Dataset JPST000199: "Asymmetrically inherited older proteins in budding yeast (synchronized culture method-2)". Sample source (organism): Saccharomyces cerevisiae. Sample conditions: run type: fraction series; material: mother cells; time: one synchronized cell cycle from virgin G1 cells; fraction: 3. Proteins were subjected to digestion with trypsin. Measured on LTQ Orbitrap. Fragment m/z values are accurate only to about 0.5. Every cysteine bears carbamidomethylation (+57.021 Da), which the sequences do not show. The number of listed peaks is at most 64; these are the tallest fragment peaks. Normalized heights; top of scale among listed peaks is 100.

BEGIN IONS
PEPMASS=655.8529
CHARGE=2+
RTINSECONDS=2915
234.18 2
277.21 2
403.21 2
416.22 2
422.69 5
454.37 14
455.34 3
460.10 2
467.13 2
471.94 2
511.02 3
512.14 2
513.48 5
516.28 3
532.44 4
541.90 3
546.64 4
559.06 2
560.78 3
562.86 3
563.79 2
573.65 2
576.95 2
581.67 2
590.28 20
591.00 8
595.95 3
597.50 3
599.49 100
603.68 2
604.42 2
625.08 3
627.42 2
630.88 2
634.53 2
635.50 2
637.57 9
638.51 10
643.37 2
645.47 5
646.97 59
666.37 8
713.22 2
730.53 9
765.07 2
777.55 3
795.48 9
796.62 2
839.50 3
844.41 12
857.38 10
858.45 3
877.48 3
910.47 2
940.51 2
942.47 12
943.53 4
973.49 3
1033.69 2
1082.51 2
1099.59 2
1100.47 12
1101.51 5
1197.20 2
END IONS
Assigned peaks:
m/z 454.37: y4
m/z 666.37: y6 +PD
m/z 795.48: y7 +E
m/z 942.47: y8 +F
m/z 1100.47: y10 +GT
m/z 599.49: y11++ +P
m/z 516.28: b5
m/z 645.47: b6 +E
m/z 857.38: b8 +PD
m/z 777.55: y7-H2O
m/z 1082.51: y10-H2O
m/z 590.28: y11-H2O++
m/z 627.42: b6-H2O
m/z 839.50: b8-H2O
m/z 940.51: b9-H2O
m/z 646.97: parent-H2O++
m/z 455.34: y4 M+1
m/z 796.62: y7 M+1
m/z 858.45: b8 M+1
m/z 943.53: y8 M+1
m/z 1101.51: y10 M+1
Suggested sequence: IPGTFEPDTLSK(+6) [0.99]
Modified residues: a heavy SILAC label on K12 | Elemental formula: C53[13C]6H93N13O20 | Theoretical neutral mass: 1309.6861 Da | Backbone bonds with an ion: 6 of 11 | Measured neutral mass: 1309.691 Da